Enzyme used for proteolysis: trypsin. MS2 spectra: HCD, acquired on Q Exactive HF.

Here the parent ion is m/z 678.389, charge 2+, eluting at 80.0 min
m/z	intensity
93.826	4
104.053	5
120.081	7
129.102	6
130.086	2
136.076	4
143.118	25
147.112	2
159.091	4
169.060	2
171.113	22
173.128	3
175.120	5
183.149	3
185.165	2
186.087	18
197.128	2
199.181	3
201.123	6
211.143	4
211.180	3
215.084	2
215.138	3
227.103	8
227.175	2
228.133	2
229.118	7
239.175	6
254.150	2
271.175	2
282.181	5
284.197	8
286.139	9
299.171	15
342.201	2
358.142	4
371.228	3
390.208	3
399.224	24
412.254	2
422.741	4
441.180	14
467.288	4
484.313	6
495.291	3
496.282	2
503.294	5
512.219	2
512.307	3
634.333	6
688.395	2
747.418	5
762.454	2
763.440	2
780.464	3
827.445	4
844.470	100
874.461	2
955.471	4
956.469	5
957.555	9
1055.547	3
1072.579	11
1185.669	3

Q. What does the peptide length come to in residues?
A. The peptide has 12 residues.

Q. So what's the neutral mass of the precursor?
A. 1354.763 Da, i.e. (m/z − 1.00728) × 2.

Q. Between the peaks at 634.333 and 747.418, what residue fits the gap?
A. A gap of 113.085 fits leucine or isoleucine (L/I), residue mass 113.084.

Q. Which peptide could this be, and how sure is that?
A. GILDIPLMLTNR
Conf.: 0.99
Alternative assignments: none found

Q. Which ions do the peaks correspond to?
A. 104.053 immonium M, 143.118 a(2), 171.113 b(2), 175.120 y(1), 183.149 internal IP-28, 197.128 internal LT-18, 199.181 internal IL-28, 201.123 internal LD-28, 211.143 internal IP, 215.138 internal LT, 227.175 internal IL, 229.118 internal LD, 284.197 b(3), 342.201 internal ILD, 371.228 a(4), 390.208 y(3), 399.224 b(4), 422.741 y(7)(2+), 484.313 a(5), 503.294 y(4), 512.307 b(5), 634.333 y(5), 747.418 y(6), 827.445 y(7)-17, 844.470 y(7), 957.555 y(8), 1055.547 y(9)-17, 1072.579 y(9), 1185.669 y(10)

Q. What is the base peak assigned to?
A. m/z 844.470 is y(7): the last 7 residues (PLMLTNR), charge 1+.

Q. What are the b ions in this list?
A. b2, b3, b4 and b5.

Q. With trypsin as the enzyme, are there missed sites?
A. No missed cleavages.

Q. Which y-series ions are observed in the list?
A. y1, y3, y4, y5, y6, y7, y8, y9 and y10.